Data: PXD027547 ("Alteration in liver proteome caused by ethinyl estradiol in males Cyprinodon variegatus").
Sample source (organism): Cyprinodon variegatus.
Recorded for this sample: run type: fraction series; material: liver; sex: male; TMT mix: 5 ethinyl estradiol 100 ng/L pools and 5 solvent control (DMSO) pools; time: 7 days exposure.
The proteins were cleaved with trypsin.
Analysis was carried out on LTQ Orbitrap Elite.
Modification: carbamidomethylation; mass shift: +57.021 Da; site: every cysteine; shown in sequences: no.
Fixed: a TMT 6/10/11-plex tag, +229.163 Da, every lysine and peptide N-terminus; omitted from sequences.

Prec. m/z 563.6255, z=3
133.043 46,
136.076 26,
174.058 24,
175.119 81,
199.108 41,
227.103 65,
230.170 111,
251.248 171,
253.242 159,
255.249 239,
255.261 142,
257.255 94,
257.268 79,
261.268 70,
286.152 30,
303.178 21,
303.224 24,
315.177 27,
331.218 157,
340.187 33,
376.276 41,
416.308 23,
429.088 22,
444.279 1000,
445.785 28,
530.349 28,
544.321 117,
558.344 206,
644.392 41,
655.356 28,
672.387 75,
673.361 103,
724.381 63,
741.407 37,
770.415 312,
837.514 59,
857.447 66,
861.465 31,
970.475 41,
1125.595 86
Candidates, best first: {"TLNNCSPELQQR": 0.99}
Formula: C66[13C]4H118N21[15N]O24S | Precursor error: +1.9 ppm | Explained intensity: 37% | Backbone bonds with an ion: 9 of 11 | Protein's organism: Cyprinodon variegatus | Precursor neutral mass: 1687.855 Da | Stretches of unproven order: L2-N3, L9-Q10
Peaks accounted for: 133.043 -> Imm-C(cam); 175.119 -> y1; 230.170 -> cleaved tag; 286.152 -> y2-NH3; 303.178 -> y2; 303.224 -> a1; 331.218 -> b1; 340.187 -> internal PEL; 416.308 -> a2; 530.349 -> a3; 544.321 -> y4; 558.344 -> b3; 644.392 -> a4; 655.356 -> b4-NH3; 672.387 -> b4; 673.361 -> y5; 770.415 -> y6; 857.447 -> y7